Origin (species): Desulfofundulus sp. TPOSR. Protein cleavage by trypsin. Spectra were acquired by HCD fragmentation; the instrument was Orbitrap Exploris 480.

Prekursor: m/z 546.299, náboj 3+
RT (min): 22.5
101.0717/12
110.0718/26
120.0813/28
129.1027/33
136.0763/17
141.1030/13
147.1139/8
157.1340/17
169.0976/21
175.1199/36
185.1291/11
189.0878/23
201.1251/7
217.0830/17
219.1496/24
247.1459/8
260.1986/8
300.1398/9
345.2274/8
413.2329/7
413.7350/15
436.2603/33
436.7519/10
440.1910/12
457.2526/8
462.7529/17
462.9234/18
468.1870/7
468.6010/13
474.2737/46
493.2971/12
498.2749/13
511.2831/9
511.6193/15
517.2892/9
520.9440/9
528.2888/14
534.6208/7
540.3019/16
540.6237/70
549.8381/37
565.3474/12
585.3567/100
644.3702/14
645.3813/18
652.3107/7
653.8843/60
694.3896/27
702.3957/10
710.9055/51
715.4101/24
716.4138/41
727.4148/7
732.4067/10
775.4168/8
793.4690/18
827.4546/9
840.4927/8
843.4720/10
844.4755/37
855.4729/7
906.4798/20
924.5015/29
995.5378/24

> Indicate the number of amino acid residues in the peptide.
14 amino acid residues.

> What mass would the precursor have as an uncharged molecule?
The calculation (m/z − 1.00728) × 3 returns 1635.875 Da.

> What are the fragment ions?
mz,ion
175.1199,y1 +R
702.3957,y5
436.7519,y7++ +GI
493.2971,y8++ +L
549.8381,y9++ +L
585.3567,y10++ +A
653.8843,y11++ +H
436.2603,y11+++
710.9055,y12++ +N
474.2737,y12+++
775.4168,y13++ +E
517.2892,y13+++
217.0830,b2 +SE
468.1870,b4 +NH
652.3107,b6 +AL
528.2888,y4-H2O
855.4729,y7-NH3
645.3813,y11-NH3++
189.0878,a2
440.1910,a4
540.3019,precursor-H2O+++
540.6237,precursor-NH3+++
157.1340,int AL-CO
185.1291,int AL
110.0718,immonium H

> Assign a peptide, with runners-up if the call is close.
SENHALLGIRELER (99%)